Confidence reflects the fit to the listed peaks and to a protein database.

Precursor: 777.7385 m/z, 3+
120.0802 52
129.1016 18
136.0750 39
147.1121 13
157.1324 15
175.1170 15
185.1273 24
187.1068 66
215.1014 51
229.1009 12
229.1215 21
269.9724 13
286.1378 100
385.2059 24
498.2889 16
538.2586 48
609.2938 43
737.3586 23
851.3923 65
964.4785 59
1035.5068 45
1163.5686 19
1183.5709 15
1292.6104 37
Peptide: DVAVLLAQTQEQALNQASFER (confident)
Theoretical neutral mass: 2330.1866 Da
Share of listed intensity explained: 84%
Protein: VisC-related protein (VC_0963, Q9KTD9)
Protein positions: 317-337
Organism: Vibrio cholerae
Measured neutral mass: 2330.194 Da
Fragment annotation: immonium F = 120.0802, internal LA-CO = 157.1324, y1 = 175.1170, internal LA = 185.1273, a2 = 187.1068, b2 = 215.1014, b3 = 286.1378, b4 = 385.2059, b5 = 498.2889, y4 = 538.2586, y5 = 609.2938, y6 = 737.3586, y7 = 851.3923, y8 = 964.4785, y9 = 1035.5068, y10 = 1163.5686, y11 = 1292.6104

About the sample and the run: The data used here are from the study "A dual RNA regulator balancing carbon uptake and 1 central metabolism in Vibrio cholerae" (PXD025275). Derived from Vibrio cholerae O1 biovar El Tor str. N16961. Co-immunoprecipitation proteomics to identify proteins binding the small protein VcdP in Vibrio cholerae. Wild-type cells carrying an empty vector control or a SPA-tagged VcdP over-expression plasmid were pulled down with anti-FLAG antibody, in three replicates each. Sample conditions: material: cell lysate immunoprecipitate; genotype: wild type with empty vector control; treatment: anti-FLAG pull-down; medium: LB; time: mid-log phase. Proteolysis: trypsin. Spectra were acquired by HCD fragmentation; the instrument was Q Exactive Plus.